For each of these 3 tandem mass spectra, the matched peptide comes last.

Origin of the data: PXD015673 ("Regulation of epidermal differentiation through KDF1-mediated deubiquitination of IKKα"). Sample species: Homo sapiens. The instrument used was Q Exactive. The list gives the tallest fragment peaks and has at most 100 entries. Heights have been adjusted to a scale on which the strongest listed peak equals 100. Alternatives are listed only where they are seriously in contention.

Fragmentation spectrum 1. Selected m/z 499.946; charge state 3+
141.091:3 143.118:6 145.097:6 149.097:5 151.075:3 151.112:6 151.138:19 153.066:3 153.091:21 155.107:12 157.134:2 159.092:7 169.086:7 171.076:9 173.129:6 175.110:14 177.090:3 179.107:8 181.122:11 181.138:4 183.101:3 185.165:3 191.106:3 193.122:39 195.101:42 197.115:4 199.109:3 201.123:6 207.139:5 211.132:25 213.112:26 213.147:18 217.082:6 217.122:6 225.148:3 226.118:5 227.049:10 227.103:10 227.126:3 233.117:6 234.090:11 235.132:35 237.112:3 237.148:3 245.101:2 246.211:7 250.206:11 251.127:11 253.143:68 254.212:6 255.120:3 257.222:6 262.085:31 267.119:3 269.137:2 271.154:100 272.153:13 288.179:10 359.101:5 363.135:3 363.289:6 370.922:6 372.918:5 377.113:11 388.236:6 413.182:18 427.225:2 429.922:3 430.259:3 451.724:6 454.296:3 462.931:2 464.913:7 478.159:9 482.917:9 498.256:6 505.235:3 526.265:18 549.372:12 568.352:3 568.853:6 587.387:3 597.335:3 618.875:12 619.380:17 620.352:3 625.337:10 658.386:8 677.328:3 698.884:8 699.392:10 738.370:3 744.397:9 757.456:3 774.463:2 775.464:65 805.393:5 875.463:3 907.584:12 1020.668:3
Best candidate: TC(+57.02)TDIK(+4.03)PEWLVK(+4.03)
Confidence: confident
Alternative assignments: none found
Formula: C67H100[2H]8N16O20S
From protein: ATP-dependent RNA helicase DHX15 (DHX15, O43143)
Fragment annotation:
151.138 → y1
159.092 → immonium W
234.090 → a2
250.206 → y2
262.085 → b2
359.101 → int. C(+57.02)TD-18
363.135 → b3
363.289 → y3
377.113 → int. C(+57.02)TD
388.236 → y6(2+)
413.182 → int. PEW
454.296 → y7(2+)
478.159 → b4
526.265 → int. PEWL
549.372 → y4
568.352 → y9(2+)
618.875 → y10(2+)
619.380 → y10(2+) M+1
625.337 → int. PEWLV
698.884 → y11(2+)
699.392 → y11(2+) M+1
757.456 → y6-18
775.464 → y6
907.584 → y7
1020.668 → y8

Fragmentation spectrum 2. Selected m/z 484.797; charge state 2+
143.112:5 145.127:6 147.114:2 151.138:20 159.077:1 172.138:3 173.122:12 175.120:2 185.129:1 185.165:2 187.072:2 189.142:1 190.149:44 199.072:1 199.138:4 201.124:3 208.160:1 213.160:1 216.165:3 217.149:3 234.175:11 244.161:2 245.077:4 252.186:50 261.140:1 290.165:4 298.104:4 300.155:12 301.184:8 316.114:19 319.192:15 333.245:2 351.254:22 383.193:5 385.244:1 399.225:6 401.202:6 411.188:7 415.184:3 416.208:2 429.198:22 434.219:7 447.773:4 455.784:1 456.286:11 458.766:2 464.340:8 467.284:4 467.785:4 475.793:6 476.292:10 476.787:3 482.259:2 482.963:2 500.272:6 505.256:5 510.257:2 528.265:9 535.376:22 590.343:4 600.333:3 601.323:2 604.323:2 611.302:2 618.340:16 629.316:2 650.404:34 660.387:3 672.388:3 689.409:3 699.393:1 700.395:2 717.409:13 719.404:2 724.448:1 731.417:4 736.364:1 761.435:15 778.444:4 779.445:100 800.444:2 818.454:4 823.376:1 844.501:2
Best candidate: GK(+4.03)EDALVTK(+4.03)
Confidence: confident
Alternative assignments: none found
Formula: C41H65[2H]8N11O15
From protein: rRNA 2'-O-methyltransferase fibrillarin (FBL, P22087)
Fragment annotation:
151.138 → y1
159.077 → int. DA-28
172.138 → b2-18
173.122 → b2-17
185.129 → int. AL
185.165 → int. LV-28
187.072 → int. DA
190.149 → b2
201.124 → int. VT
213.160 → int. LV
234.175 → y2-18
245.077 → int. ED
252.186 → y2
298.104 → int. EDA-18
300.155 → int. DAL
301.184 → b3-18
316.114 → int. EDA
319.192 → b3
333.245 → y3-18
351.254 → y3
385.244 → int. ALVT
399.225 → int. DALV
416.208 → b4-18
429.198 → int. EDAL
434.219 → b4
447.773 → y8-17(2+)
456.286 → y8(2+)
464.340 → y4
475.793 → precursor-18(2+)
505.256 → b5
535.376 → y5
590.343 → a6
600.333 → b6-18
618.340 → b6
650.404 → y6
689.409 → a7
699.393 → b7-18
717.409 → b7
761.435 → y7-18
779.445 → y7
800.444 → b8-18
818.454 → b8

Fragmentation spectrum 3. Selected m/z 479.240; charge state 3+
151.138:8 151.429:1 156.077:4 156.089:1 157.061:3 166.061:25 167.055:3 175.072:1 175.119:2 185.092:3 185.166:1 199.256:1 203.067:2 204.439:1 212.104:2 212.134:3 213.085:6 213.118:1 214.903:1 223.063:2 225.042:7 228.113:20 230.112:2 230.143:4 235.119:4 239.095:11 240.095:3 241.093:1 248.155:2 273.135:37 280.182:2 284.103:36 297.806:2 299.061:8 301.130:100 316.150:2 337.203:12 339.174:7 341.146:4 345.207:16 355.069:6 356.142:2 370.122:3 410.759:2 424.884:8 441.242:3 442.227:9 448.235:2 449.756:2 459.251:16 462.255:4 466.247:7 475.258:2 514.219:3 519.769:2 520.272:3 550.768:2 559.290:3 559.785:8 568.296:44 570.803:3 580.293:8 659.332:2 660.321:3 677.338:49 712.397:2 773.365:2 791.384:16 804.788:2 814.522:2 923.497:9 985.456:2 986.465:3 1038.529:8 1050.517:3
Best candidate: YHPDK(+4.03)NPNEGEK(+4.03)
Confidence: confident
Alternative assignments: none found
Formula: C61H82[2H]8N18O22
From protein: DnaJ homolog subfamily A member 1 (DNAJA1, P31689)
Fragment annotation:
151.138 → y1
185.092 → int. PD-28
212.104 → int. NP
213.085 → int. PD
235.119 → int. HP
248.155 → int. DK(+4.03)
273.135 → a2
280.182 → y2
301.130 → b2
337.203 → y3
339.174 → y6(2+)
341.146 → int. PNE
345.207 → int. PDK(+4.03)
424.884 → y11(3+)
448.235 → y4-18
459.251 → int. PDK(+4.03)N
462.255 → y8(2+)
466.247 → y4
519.769 → y9(2+)
559.290 → y10-18(2+)
559.785 → y10-17(2+)
568.296 → y10(2+)
580.293 → y5
659.332 → y6-18
660.321 → y6-17
677.338 → y6
791.384 → y7
923.497 → y8
1038.529 → y9